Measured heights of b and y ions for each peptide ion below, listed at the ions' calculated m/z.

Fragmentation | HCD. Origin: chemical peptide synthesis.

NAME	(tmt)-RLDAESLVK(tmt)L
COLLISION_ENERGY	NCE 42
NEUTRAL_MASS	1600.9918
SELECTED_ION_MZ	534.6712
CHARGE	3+
m/z | RA | Ion
1113.6465 | 40 | b8
1014.5781 | 90 | b7
988.6240 | 50 | y7
917.5869 | 10 | y6
901.4941 | 100 | b6
814.4620 | 60 | b5
788.5443 | 90 | y5
701.5123 | 70 | y4
685.4194 | 20 | b4
614.3823 | 100 | b3
588.4282 | 370 | y3
557.3269 | 80 | b8++
507.7927 | 190 | b7++
499.3554 | 20 | b2
489.3598 | 649 | y2
451.2507 | 340 | b6++
407.7346 | 280 | b5++
343.2133 | 60 | b4++
307.6948 | 999 | b3++
250.1813 | 20 | b2++
193.6393 | 80 | b1++
132.1019 | 30 | y1
//

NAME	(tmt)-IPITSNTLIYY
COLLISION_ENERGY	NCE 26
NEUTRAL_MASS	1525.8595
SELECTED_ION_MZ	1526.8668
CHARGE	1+
m/z | RA | Ion
1345.7928 | 519 | b10
1184.6198 | 240 | y10
1182.7295 | 999 | b9
1069.6455 | 549 | b8
956.5614 | 240 | b7
855.5137 | 80 | b6
741.4708 | 70 | b5
654.4388 | 80 | b4
553.3911 | 80 | b3
343.2543 | 190 | b1
//

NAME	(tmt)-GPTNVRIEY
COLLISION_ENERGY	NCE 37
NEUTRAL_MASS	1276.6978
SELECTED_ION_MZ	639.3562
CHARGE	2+
m/z | RA | Ion
991.5208 | 310 | y8
894.4680 | 60 | y7
793.4203 | 100 | y6
698.4034 | 320 | b5
679.3774 | 90 | y5
599.3350 | 999 | b4
580.3090 | 80 | y4
548.8193 | 410 | b8++
496.2640 | 20 | y8++
485.2921 | 220 | b3
484.2979 | 70 | b7++
427.7559 | 539 | b6++
424.2078 | 10 | y3
311.1237 | 20 | y2
287.1917 | 260 | b1
182.0812 | 80 | y1
//

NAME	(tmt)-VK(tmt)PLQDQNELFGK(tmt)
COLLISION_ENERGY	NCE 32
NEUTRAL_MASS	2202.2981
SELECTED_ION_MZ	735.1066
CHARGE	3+
m/z | RA | Ion
1517.8162 | 50 | y11
1510.8629 | 10 | b9
1307.6793 | 20 | y9
1267.7775 | 20 | b7
1179.6207 | 60 | y8
1139.7189 | 60 | b6
1064.5938 | 120 | y7
938.0406 | 90 | y12++
936.5352 | 130 | y6
914.5221 | 20 | b12++
896.6334 | 30 | b4
886.0114 | 110 | b11++
822.4922 | 150 | y5
812.4772 | 390 | b10++
759.4117 | 30 | y11++
755.9351 | 949 | b9++
693.4497 | 400 | y4
691.4138 | 420 | b8++
686.4965 | 160 | b2
634.3923 | 310 | b7++
580.3656 | 739 | y3
570.3631 | 999 | b6++
512.8496 | 210 | b5++
448.8203 | 120 | b4++
433.2972 | 519 | y2
392.2783 | 10 | b3++
376.2757 | 100 | y1
343.7519 | 200 | b2++
329.2386 | 100 | b1
290.6864 | 20 | y3++
//

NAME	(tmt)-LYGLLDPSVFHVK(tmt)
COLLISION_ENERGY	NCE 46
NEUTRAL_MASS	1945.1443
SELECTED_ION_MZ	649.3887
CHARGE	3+
m/z | RA | Ion
1088.6189 | 40 | b8
1042.6246 | 20 | y7
1001.5869 | 10 | b7
945.5719 | 20 | y6
904.5341 | 709 | b6
858.5399 | 20 | y5
789.5072 | 200 | b5
759.4715 | 150 | y4
676.4232 | 719 | b4
612.4031 | 330 | y3
563.3391 | 779 | b3
521.8160 | 10 | y7++
506.3176 | 290 | b2
475.3441 | 999 | y2
473.2896 | 10 | y6++
380.2394 | 30 | y4++
376.2757 | 999 | y1
343.2543 | 470 | b1
306.7052 | 220 | y3++
//

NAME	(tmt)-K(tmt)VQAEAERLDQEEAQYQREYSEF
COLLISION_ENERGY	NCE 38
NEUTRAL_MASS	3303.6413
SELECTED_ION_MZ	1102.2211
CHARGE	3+
m/z | RA | Ion
1706.7292 | 82 | y13
1578.6707 | 20 | y12
1449.6281 | 61 | y11
1359.6176 | 41 | y22++
1320.5854 | 122 | y10
1310.0834 | 41 | y21++
1249.5483 | 41 | y9
1238.1476 | 61 | b17++
1214.7145 | 61 | b7
1174.1183 | 41 | b16++
1146.0142 | 122 | y18++
1121.4899 | 61 | y8
1092.5867 | 204 | b15++
1085.6719 | 41 | b6
1045.9744 | 102 | y16++
1028.5574 | 122 | b14++
1014.6348 | 122 | b5
993.0388 | 184 | b13++
958.4265 | 41 | y7
928.5175 | 102 | b12++
885.5922 | 61 | b4
863.9962 | 41 | b11++
830.3679 | 61 | y6
814.5551 | 102 | b3
799.9670 | 999 | b10++
742.4535 | 41 | b9++
686.4965 | 61 | b2
685.9114 | 163 | b8++
607.8609 | 122 | b7++
587.4281 | 245 | b1
543.3396 | 61 | b6++
507.8210 | 184 | b5++
443.2997 | 61 | b4++
407.7812 | 82 | b3++
343.7519 | 41 | b2++
166.0863 | 41 | y1
//

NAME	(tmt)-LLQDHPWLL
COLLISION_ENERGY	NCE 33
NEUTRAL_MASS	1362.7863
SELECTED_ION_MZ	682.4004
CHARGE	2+
m/z | RA | Ion
1021.5466 | 10 | y8
836.4828 | 799 | b5
699.4238 | 609 | b4
665.3770 | 20 | y5
616.8531 | 739 | b8++
584.3969 | 70 | b3
560.3110 | 999 | b7++
528.3181 | 430 | y4
467.2714 | 300 | b6++
456.3383 | 70 | b2
431.2653 | 40 | y3
418.7450 | 899 | b5++
343.2543 | 80 | b1
245.1860 | 30 | y2
//

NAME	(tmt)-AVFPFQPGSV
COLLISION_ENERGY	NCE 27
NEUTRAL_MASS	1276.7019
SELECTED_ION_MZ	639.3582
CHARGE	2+
m/z | RA | Ion
919.5239 | 719 | b6
791.4653 | 130 | b5
547.3442 | 270 | b3
487.2511 | 10 | y5
400.2757 | 60 | b2
359.1925 | 999 | y4
301.2073 | 10 | b1
262.1397 | 20 | y3
205.1183 | 60 | y2
//

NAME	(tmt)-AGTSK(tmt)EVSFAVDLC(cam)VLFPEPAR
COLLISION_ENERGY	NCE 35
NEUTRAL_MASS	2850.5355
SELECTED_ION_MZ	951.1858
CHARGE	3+
m/z | RA | Ion
1720.8727 | 80 | y15
1486.7722 | 140 | y13
1415.7351 | 110 | y12
1339.2192 | 110 | b21++
1201.6398 | 390 | y10
1190.6530 | 120 | b18++
1088.5558 | 230 | y9
1068.5924 | 230 | b16++
1012.0504 | 250 | b15++
962.5162 | 380 | b14++
928.5251 | 240 | y8
882.5009 | 290 | b13++
829.4567 | 310 | y7
825.9588 | 999 | b12++
768.4453 | 280 | b11++
718.9111 | 579 | b10++
716.3726 | 270 | y6
683.3926 | 330 | b9++
609.8583 | 400 | b8++
569.3042 | 320 | y5
566.3423 | 320 | b7++
516.8081 | 240 | b6++
459.2765 | 60 | b3
452.2868 | 60 | b5++
343.2088 | 320 | y3
301.2073 | 100 | b1
285.1557 | 50 | y5++
175.1190 | 270 | y1
120.0811 | 190 | F immonium
//

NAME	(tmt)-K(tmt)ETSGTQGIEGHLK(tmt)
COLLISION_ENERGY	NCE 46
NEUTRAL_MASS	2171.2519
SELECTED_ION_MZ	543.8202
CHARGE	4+
m/z | RA | Ion
1247.6996 | 60 | b8
1190.6781 | 40 | b7
1062.6195 | 70 | b6
961.5718 | 70 | b5
817.5184 | 20 | b3
812.4828 | 90 | y5
773.9275 | 30 | b11++
745.4167 | 50 | b10++
716.4707 | 40 | b2
683.4402 | 150 | y4
680.8954 | 70 | b9++
626.4187 | 100 | y3
624.3535 | 849 | b8++
595.8427 | 559 | b7++
587.4281 | 60 | b1
531.8134 | 440 | b6++
489.3598 | 999 | y2
481.2896 | 400 | b5++
452.7788 | 170 | b4++
409.2628 | 100 | b3++
376.2757 | 989 | y1
358.7390 | 140 | b2++
342.2237 | 30 | y4++
313.7130 | 150 | y3++
294.2177 | 50 | b1++
//

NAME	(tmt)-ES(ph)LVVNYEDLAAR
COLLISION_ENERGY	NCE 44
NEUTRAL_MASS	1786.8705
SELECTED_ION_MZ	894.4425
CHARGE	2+
m/z | RA | Ion
1262.6740 | 20 | y11
1149.5898 | 20 | y10
1050.5215 | 40 | y9
951.4531 | 50 | y8
837.4101 | 60 | y7
738.3636 | 60 | b4
674.3468 | 30 | y6
639.2952 | 10 | b3
545.3042 | 160 | y5
526.2112 | 30 | b2
430.2773 | 999 | y4
359.2128 | 500 | b1
317.1932 | 150 | y3
246.1561 | 120 | y2
175.1190 | 749 | y1
//

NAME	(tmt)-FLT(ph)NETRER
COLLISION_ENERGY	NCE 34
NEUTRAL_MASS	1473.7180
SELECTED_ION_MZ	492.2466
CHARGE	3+
m/z | RA | Ion
561.3104 | 10 | y4
490.3227 | 60 | b2
460.2627 | 999 | y3
402.7016 | 80 | y6++
377.2386 | 110 | b1
345.6801 | 20 | y5++
304.1616 | 40 | y2
281.1588 | 549 | y4++
175.1190 | 140 | y1
//

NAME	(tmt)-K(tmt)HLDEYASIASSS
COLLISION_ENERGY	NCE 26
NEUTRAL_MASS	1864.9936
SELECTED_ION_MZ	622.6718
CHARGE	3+
m/z | RA | Ion
837.4668 | 140 | b11++
793.9507 | 599 | b10++
758.4322 | 430 | b9++
701.8902 | 999 | b8++
658.3741 | 370 | b7++
622.8556 | 759 | b6++
587.4281 | 10 | b1
541.3240 | 100 | b5++
476.8026 | 90 | b4++
419.2892 | 10 | b3++
351.1510 | 30 | y4
294.2177 | 20 | b1++
280.1139 | 80 | y3
193.0819 | 230 | y2
106.0499 | 50 | y1
//

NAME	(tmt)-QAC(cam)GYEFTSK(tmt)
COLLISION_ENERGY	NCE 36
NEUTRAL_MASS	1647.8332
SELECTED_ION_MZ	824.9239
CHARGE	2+
m/z | RA | Ion
1291.6190 | 699 | y9
1273.5720 | 160 | b9
1220.5819 | 390 | y8
1186.5400 | 260 | b8
1085.4923 | 310 | b7
1060.5513 | 450 | y7
1003.5298 | 170 | y6
938.4240 | 629 | b6
840.4664 | 400 | y5
809.3813 | 390 | b5
711.4238 | 629 | y4
646.3180 | 300 | b4
589.2966 | 410 | b3
564.3555 | 529 | y3
463.3078 | 549 | y2
429.2659 | 599 | b2
376.2757 | 480 | y1
358.2288 | 999 | b1
//